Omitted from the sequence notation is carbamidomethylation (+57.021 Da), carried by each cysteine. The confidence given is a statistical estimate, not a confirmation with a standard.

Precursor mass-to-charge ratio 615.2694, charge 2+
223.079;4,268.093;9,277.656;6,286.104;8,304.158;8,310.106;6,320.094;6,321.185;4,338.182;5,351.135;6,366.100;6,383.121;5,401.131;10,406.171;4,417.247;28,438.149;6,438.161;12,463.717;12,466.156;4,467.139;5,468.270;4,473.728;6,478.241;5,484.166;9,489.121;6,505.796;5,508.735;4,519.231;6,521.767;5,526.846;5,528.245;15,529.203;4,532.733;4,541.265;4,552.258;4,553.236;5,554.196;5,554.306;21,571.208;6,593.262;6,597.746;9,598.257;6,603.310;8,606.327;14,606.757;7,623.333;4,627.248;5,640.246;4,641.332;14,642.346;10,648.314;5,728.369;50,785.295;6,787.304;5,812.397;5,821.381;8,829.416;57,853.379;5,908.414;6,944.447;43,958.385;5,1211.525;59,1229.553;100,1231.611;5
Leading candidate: [Formyl]-EQDTSSHLER (prob. 0.65)
Precursor neutral mass: 1228.524 Da
Fragment annotation: {"b2-18": 268.093, "b2": 286.104, "y2": 304.158, "internal SHL": 338.182, "b3-18": 383.121, "b3": 401.131, "y3": 417.247, "y8-18^2": 463.717, "b4-18": 484.166, "y9-17^2": 528.245, "y4": 554.306, "b5-18": 571.208, "precursor-17^2": 606.757, "y5-18": 623.333, "y5": 641.332, "y6": 728.369, "y7-17": 812.397, "y7": 829.416, "y8": 944.447}

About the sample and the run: Proteolysis: trypsin. Source instrument: timsTOF Pro.